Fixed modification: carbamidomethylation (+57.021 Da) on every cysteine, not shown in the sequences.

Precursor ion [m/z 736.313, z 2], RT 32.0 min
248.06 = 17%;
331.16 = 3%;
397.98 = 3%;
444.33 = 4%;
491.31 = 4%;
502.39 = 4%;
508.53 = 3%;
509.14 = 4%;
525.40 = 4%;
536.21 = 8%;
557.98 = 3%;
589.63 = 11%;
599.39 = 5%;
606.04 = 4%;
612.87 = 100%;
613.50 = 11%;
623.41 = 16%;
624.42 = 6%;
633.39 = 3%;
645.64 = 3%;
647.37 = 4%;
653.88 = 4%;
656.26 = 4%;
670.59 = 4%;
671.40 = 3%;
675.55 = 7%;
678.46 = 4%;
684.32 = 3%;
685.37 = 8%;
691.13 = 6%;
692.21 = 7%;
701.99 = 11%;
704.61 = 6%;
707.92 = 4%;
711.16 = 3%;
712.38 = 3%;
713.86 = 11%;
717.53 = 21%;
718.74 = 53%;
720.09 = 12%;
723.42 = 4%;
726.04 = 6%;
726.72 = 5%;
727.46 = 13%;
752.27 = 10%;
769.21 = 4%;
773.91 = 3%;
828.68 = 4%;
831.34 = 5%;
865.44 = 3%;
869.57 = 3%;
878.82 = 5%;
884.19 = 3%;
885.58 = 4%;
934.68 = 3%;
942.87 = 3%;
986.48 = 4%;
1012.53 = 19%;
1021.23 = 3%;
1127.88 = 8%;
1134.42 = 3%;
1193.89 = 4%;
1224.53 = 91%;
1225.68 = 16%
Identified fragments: 623.41 y5, 752.27 y6, 865.44 y7, 1012.53 y8, 1224.53 y10, 612.87 y10++, 248.06 b2, 720.09 b6, 1021.23 b9, 1134.42 b10, 831.34 b7-H2O, 727.46 parent-H2O++, 624.42 y5 iso1, 1225.68 y10 iso1
Peptide matches:
1) SCPDM[Oxidation]IEGDLYR (0.99)
Formula: C60H94N16O23S2
Monoisotopic mass: 1470.6119 Da
Share of listed intensity explained: 51%
Bond coverage: 7 of 11
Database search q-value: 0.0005
Order taken from the database: S1-C2, P3-D4, G8-D9, Y11-R12

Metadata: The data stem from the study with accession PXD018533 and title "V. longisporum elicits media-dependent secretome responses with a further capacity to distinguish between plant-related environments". The biological material was derived from Verticillium longisporum. The sample: strain: Vl43; material: culture supernatant (exoproteome); medium: simulated xylem medium; time: 4 days in test medium after 4 days pre-culture. Proteolytic enzyme: trypsin. Instrument: LTQ Orbitrap Velos; fragmentation: CID. The fragment scans are low resolution (about ±0.5 m/z).